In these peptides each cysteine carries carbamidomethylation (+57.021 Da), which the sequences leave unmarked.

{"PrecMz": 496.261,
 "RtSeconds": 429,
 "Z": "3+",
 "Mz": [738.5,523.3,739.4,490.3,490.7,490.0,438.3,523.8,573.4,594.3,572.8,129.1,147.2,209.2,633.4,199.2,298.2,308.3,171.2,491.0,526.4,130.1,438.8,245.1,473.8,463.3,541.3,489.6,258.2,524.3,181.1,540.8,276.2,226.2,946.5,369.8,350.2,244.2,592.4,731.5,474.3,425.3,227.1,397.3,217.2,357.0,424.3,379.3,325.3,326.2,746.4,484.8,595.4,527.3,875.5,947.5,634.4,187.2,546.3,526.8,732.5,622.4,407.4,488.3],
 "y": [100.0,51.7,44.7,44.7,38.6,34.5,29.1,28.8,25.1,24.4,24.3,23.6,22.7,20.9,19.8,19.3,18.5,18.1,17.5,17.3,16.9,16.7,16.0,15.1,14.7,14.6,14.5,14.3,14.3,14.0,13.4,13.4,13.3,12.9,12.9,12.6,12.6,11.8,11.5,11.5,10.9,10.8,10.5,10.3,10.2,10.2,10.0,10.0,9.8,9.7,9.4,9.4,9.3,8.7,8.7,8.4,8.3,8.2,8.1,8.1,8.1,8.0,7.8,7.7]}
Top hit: QDVVVAHPDHIEK
Posterior probability: 99%
Molecular formula: C65H103N19O21
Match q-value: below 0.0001
Source protein: Radical SAM domain protein (Nmar_1388, A9A3M2)
Location: 93-105
Species: Nitrosopumilus maritimus
Order not shown by the fragments: Q1-D2, P8-D9, H10-I11
Annotated peaks:
129.1 → y1-H2O
147.2 → y1
226.2 → b2-H2O
244.2 → b2
258.2 → y2-H2O
276.2 → y2
325.3 → b3-H2O
369.8 → y6++
425.3 → b4-NH3
438.3 → y7++
473.8 → y8++
490.3 → p-H2O+++
523.3 → y9++
526.4 → y4
541.3 → b5
572.8 → y10++
622.4 → y11++
738.5 → y6
739.4 → y6 M+1
875.5 → y7
946.5 → y8
947.5 → y8 M+1

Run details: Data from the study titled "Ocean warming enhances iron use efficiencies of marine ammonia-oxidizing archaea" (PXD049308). The sample comes from Nitrosopumilus maritimus SCM1. The sample: strain: SCM1; material: whole cells; medium: trace metal clean medium with 1 mM ammonia. Proteolytic enzyme: trypsin. Instrument: Orbitrap Fusion. Expect fragment mass errors of up to 0.5 m/z.